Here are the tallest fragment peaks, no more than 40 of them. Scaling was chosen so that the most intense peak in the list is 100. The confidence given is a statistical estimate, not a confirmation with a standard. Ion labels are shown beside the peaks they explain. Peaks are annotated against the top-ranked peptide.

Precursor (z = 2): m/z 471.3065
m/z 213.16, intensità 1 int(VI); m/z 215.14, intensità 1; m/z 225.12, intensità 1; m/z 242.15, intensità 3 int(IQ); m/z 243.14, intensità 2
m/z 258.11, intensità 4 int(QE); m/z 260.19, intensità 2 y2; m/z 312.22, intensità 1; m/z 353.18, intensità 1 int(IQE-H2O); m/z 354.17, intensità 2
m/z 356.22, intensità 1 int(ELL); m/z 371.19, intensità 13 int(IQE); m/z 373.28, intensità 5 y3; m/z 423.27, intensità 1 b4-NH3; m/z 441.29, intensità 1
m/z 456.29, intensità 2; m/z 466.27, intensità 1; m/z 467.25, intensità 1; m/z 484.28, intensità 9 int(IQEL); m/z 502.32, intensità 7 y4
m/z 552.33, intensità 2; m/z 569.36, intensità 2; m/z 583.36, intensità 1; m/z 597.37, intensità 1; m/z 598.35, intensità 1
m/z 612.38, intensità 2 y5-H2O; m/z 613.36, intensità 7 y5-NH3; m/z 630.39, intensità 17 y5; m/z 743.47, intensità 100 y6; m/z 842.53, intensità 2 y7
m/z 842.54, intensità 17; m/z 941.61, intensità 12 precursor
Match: VVIQELLK
Conf.: near certain
Formula: C44H80N10O12; Error: +2.9 ppm; Share of listed intensity explained: 84%; Source protein: Replication factor C subunit 3 (rfc3.L, Q4QQP4); Position in protein: 106-113; Neutral mass: 940.598 Da

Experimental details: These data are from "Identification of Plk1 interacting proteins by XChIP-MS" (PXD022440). Origin (species): Xenopus laevis. Sample conditions: material: chromatin immunoprecipitate from sperm nuclei replicated in egg extract; extract: formaldehyde cross-linked chromatin immunoprecipitation, in-gel tryptic digest. The digesting enzyme was trypsin. Data were collected on TripleTOF 4600.